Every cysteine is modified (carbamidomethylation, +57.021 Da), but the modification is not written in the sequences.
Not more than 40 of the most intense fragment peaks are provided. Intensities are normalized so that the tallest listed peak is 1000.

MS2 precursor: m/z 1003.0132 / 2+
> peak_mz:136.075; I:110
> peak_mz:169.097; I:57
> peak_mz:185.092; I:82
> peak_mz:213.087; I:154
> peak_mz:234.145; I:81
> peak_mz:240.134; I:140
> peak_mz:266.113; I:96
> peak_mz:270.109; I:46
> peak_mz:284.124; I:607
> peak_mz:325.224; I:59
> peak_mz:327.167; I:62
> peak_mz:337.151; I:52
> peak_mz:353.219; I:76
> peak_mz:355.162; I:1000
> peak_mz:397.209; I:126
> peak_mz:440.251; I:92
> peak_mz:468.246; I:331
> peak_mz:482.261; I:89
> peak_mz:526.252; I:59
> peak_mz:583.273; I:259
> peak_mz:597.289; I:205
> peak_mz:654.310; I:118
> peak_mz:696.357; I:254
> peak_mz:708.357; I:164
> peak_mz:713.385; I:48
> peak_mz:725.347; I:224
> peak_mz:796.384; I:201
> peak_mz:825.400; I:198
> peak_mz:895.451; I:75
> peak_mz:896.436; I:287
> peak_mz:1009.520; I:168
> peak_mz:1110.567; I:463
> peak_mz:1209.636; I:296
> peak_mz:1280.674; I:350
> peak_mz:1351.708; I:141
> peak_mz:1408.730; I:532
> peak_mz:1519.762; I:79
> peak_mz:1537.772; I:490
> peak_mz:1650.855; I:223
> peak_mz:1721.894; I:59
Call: DPAAIEGAAVTLAELGEYSK (99%)
Mods: none
Formula: C88H141N21O32
Calculated mass: 2004.0052 Da
Mass error: +3.3 ppm
Matched intensity: 96%
Backbone bonds with an ion: 17 of 19
Taxon: Pisum sativum
Neutral mass: 2004.012 Da
Order taken from the database: D1-P2, S19-K20
Fragment annotation:
136.075: imm. Y
169.097: internal PA
185.092: a2
213.087: b2
234.145: y2
240.134: internal PAA
266.113: b3-H2O
284.124: b3
327.167: a4
337.151: b4-H2O
353.219: internal PAAI
355.162: b4
397.209: y3
440.251: a5
468.246: b5
482.261: internal PAAIE
526.252: y4
583.273: y5
597.289: b6
654.310: b7
696.357: y6
725.347: b8
796.384: b9
825.400: y7
895.451: b10
896.436: y8
1009.520: y9
1110.567: y10
1209.636: y11
1280.674: y12
1351.708: y13
1408.730: y14
1519.762: y15-H2O
1537.772: y15
1650.855: y16
1721.894: y17

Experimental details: The sample was prepared from Lathyrus oleraceus. Recorded for this sample: material: chloroplast membrane fraction; extract: sucrose gradient membrane fraction, in-gel tryptic digest. enzyme=trypsin. Source instrument: Orbitrap Eclipse.